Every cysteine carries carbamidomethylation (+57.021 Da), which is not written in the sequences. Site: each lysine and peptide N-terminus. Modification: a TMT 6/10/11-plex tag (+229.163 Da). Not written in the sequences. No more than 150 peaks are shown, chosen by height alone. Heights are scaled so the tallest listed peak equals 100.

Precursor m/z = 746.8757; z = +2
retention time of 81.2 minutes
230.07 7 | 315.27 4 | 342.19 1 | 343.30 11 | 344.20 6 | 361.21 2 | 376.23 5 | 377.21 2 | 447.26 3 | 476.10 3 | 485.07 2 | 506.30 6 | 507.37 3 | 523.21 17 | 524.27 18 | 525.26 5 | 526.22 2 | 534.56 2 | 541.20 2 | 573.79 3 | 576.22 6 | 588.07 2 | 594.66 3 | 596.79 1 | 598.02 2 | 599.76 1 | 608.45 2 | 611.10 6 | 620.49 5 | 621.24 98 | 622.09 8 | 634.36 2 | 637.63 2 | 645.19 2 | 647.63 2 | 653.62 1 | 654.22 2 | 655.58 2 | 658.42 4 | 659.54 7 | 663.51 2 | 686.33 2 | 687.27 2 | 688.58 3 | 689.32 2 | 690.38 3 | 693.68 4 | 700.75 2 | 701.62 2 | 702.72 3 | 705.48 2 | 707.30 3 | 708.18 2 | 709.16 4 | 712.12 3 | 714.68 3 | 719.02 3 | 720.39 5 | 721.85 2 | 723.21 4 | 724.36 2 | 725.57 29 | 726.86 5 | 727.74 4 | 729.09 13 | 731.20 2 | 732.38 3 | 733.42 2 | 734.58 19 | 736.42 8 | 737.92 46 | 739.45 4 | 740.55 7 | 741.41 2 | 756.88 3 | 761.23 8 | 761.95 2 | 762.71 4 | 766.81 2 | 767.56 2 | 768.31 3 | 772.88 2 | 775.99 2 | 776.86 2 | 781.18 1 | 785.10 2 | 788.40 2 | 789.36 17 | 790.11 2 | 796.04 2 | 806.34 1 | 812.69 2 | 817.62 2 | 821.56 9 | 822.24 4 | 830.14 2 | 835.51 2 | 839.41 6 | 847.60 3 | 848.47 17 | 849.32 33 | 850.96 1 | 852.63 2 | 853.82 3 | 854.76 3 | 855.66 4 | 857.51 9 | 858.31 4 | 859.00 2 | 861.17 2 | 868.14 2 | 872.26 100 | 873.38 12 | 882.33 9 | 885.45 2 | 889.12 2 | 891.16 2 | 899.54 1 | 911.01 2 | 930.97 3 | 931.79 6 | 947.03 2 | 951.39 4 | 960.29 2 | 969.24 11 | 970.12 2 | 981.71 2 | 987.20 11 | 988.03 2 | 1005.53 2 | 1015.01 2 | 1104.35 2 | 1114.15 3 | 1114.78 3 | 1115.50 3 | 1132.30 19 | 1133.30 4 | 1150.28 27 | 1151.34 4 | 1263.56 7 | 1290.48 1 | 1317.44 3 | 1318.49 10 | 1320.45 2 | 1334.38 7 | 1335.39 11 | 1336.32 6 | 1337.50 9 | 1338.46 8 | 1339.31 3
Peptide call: LYDFNSYWR, almost certain
Mods: only the fixed ones | Molecular formula: C69[13C]4H98N15[15N]O18 | Bonds covered: 7 of 8 | From protein: Iduronate 2-sulfatase (Ids, Q08890) | Position in protein: 104-112 | Taxon: Mus musculus | Neutral mass: 1491.737 Da
Peak assignments: a1 = 315.27; b1 = 343.30; y3 = 524.27; y3 13C = 525.26; y4 = 611.10; b3 = 621.24; b3 13C = 622.09; y5-H2O = 707.30; p-H2O(2+) = 737.92; b4 = 768.31; y6 = 872.26; y6 13C = 873.38; b5 = 882.33; b6-H2O = 951.39; b6 or y7-H2O = 969.24; y7 = 987.20; y7 13C = 988.03; b7-NH3 = 1115.50; b7 or y8-H2O = 1132.30; y8 = 1150.28; y8 13C = 1151.34; b8 = 1318.49

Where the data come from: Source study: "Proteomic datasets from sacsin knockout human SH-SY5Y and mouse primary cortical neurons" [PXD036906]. Sample from Mus musculus. Proteins were cut into peptides with trypsin. For these spectra the fragmentation method was CID. Fragment m/z values are accurate only to about 0.5.